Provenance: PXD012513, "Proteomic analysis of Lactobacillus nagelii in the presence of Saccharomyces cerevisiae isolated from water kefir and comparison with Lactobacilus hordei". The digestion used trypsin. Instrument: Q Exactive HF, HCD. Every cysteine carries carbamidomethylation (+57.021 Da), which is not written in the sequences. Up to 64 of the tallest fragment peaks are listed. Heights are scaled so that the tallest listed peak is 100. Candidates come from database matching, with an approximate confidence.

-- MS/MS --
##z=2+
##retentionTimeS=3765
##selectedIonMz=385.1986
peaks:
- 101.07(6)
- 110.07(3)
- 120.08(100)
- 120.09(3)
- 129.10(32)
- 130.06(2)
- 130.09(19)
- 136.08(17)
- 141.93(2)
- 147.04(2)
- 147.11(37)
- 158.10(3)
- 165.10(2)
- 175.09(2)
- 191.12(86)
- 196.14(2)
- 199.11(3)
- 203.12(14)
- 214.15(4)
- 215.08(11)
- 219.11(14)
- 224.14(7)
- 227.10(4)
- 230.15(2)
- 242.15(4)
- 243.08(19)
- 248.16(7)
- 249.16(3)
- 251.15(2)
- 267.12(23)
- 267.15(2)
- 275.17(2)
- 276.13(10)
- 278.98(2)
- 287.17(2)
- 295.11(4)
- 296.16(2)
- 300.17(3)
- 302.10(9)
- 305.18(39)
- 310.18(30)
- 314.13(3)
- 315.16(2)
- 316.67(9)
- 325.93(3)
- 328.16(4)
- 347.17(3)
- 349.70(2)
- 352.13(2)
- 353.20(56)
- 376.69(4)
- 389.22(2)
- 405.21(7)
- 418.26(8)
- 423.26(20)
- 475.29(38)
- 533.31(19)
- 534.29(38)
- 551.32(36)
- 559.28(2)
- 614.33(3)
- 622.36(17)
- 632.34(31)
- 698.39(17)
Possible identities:
  M(+15.99)FGIGTK	65%
  M(+15.99)FGLGTK	35%
The sequence fits with Ile and with Leu.
Fragment assignments (first sequence): 147.11 is y1; 248.16 is y2; 305.18 is y3; 418.26 is y4; 475.29 is y5; 622.36 is y6; 295.11 is b2; 352.13 is b3; 129.10 is y1-H2O; 130.09 is y1-NH3; 230.15 is y2-H2O; 287.17 is y3-H2O; 559.28 is b6-CH4SO; 267.12 is a2; 353.20 is precursor-CH4SO++; 376.69 is precursor-NH3++; 120.08 is imm F